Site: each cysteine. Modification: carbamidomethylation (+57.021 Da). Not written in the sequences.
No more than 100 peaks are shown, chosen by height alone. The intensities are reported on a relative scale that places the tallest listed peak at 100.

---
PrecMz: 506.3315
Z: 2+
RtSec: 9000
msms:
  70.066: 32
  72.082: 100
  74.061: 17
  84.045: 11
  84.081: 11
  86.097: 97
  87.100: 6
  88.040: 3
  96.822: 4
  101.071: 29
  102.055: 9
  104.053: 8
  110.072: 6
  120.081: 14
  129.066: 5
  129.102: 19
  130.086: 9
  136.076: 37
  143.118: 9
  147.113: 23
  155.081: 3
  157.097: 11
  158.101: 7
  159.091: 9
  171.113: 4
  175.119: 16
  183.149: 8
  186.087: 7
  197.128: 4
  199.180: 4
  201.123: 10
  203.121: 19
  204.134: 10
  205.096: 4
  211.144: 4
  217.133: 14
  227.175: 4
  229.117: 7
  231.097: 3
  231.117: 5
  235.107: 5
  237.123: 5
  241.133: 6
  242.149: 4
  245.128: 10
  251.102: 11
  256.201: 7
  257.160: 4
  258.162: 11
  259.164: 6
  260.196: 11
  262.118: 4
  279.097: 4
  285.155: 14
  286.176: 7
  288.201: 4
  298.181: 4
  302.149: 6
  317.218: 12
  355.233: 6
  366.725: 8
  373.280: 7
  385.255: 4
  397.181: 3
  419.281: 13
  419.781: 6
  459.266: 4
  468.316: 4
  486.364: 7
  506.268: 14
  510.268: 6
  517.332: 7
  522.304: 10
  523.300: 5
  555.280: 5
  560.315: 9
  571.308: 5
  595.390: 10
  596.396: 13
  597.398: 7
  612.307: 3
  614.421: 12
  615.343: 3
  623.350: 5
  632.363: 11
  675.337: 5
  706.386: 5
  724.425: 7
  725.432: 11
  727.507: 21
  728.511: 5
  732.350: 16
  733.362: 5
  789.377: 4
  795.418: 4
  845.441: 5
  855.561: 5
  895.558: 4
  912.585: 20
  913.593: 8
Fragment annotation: 147.113: y(1), 260.196: y(2), 373.280: y(3), 486.364: y(4), 614.421: y(5), 727.507: y(6), 855.561: y(7), 912.585: y(8), 157.097: b(2), 285.155: b(3), 130.086: y(1)-NH3, 895.558: y(8)-NH3, 129.102: a(2), 257.160: a(3), 355.233: int LQL, 468.316: int LQLL, 72.082: Imm-V, 84.045: Imm-Q-NH3, 84.081: Imm-K-NH3, 86.097: Imm-L/I, 101.071: Imm-Q, 87.100: Imm-L/I isotope, 728.511: y(6) isotope, 913.593: y(8) isotope
Call: VGQLQLLIK
Estimated confidence: secure, 99%
Could also be: none
Elemental formula: C47H86N12O12 | Theoretical neutral mass: 1010.6488 Da | Precursor error: -0.4 ppm | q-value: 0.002 | Precursor neutral mass: 1010.648 Da | Termini: one end was not made by the enzyme | Order taken from the database: none

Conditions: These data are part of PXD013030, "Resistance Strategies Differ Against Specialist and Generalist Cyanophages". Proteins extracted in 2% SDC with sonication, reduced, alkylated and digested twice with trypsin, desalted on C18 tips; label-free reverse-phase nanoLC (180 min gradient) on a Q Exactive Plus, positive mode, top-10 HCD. Recorded for this sample: organism: Synechococcus; treatment: uninfected. The protease here was trypsin. Fragment ions were generated by HCD.